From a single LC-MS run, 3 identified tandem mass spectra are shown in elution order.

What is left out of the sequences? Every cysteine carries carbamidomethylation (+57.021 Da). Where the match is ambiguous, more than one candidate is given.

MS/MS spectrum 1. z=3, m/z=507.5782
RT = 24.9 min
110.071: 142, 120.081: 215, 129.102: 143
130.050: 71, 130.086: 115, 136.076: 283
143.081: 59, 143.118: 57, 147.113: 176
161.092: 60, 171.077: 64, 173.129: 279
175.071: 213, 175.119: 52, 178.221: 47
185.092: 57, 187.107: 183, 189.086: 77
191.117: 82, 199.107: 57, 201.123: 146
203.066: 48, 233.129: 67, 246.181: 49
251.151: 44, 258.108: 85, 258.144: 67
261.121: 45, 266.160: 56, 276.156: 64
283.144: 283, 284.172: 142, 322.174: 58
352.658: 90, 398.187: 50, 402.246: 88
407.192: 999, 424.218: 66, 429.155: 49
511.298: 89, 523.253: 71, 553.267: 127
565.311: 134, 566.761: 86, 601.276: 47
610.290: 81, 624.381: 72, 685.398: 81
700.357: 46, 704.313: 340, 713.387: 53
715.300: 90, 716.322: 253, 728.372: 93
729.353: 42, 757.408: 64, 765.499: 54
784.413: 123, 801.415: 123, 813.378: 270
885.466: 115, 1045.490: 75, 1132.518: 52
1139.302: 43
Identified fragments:
147.113	y1
284.172	y2
511.298	y4
624.381	y5
784.413	y6
885.466	y7
1045.490	y8
523.253	y8++
1132.518	y9
566.761	y9++
610.290	y10++
407.192	y10+++
704.313	y12++
201.123	b2
129.102	y1-H2O
130.086	y1-NH3
266.160	y2-H2O
601.276	y10-H2O++
173.129	a2
110.071	H immonium
Peptide: LSTSSCTCLNIHK [near certain, 99%]
Error: +0.3 ppm
Explained intensity: 44%

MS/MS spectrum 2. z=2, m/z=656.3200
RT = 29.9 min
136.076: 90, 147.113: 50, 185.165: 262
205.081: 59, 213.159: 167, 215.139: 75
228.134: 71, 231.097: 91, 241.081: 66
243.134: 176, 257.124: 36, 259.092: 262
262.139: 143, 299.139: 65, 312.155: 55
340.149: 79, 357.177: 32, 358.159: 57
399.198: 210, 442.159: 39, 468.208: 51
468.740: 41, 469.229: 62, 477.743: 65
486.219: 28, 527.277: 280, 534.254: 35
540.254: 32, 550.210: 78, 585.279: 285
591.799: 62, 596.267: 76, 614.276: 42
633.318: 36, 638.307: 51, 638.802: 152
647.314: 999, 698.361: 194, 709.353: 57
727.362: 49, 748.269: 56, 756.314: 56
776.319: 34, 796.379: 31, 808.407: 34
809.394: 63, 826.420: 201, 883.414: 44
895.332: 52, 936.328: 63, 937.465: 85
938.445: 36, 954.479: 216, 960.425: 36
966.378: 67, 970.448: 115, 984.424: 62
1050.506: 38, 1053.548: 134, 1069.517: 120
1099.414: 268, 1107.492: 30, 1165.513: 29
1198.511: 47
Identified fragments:
147.113	y1
262.139	y2
399.198	y3
585.279	y4
698.361	y5
826.420	y6
954.479	y7
477.743	y7++
1053.548	y8
527.277	y8++
591.799	y9++
259.092	b2
358.159	b3
486.219	b4
614.276	b5
727.362	b6
1050.506	b8
808.407	y6-H2O
809.394	y6-NH3
468.740	y7-H2O++
469.229	y7-NH3++
241.081	b2-H2O
340.149	b3-H2O
468.208	b4-H2O
596.267	b5-H2O
709.353	b6-H2O
231.097	a2
647.314	p-H2O++
228.134	int VQ
257.124	int QQ
357.177	int EVQ
Peptide: EEVQQLWHDK [near certain, 99%]
Error: -0.1 ppm
Explained intensity: 61%

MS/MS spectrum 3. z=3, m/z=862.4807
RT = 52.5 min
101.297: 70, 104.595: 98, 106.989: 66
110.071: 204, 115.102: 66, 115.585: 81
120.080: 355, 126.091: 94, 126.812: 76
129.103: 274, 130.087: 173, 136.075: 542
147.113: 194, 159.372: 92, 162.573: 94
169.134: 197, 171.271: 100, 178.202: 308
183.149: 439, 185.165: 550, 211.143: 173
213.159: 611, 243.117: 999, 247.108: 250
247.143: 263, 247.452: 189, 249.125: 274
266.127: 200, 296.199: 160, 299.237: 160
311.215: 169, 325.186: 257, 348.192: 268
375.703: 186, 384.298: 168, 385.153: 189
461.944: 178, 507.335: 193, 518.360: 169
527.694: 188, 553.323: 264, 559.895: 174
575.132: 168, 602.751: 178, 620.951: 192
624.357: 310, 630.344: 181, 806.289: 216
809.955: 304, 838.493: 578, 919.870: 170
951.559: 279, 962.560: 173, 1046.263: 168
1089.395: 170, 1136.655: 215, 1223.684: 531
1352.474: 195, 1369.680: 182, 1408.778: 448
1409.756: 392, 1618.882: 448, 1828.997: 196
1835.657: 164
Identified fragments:
553.323	y4
624.357	y5
838.493	y7
951.559	y8
1136.655	y10
1223.684	y11
1408.778	y13
1618.882	y15
809.955	y15++
213.159	b2
185.165	a2
325.186	int PIN
348.192	int TFV
110.071	H immonium
120.080	F immonium
136.075	Y immonium
Peptide: VLYTFVLMPINASNALTLAHQLR [very likely, 90%]
Error: +0.1 ppm
Explained intensity: 39%

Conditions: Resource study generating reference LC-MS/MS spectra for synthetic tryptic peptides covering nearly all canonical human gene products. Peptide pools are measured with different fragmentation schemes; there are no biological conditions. Conditions of this sample: run type: standard. Ions fragmented via HCD. Origin: chemical peptide synthesis.